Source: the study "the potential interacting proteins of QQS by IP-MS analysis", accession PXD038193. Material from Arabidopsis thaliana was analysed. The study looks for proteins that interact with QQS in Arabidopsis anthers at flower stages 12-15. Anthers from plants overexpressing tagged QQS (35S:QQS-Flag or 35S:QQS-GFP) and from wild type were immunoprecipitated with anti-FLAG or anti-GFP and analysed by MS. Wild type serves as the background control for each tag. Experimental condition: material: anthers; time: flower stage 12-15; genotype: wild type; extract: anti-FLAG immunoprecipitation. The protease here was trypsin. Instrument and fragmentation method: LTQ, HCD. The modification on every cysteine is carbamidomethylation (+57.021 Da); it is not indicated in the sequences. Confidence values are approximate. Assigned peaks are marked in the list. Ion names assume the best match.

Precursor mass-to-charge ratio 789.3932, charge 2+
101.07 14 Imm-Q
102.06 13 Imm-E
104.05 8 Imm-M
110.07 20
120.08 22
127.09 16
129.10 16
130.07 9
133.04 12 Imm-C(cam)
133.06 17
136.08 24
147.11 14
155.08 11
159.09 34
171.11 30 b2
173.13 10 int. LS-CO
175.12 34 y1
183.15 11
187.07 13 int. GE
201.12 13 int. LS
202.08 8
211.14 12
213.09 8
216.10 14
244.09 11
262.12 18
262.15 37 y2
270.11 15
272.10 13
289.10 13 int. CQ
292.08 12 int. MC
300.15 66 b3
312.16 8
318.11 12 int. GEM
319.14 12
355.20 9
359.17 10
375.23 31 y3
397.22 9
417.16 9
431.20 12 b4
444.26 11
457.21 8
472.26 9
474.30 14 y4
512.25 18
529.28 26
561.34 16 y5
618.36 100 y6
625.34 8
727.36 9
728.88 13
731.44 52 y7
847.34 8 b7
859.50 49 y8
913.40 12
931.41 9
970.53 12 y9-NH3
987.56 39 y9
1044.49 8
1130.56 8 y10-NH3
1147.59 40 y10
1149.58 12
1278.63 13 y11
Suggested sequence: LGEMCQQLGSVLSR - near certain
Molecular formula: C64H112N20O22S2
Precursor mass error: +1.1 ppm
Bonds covered: 12 of 13
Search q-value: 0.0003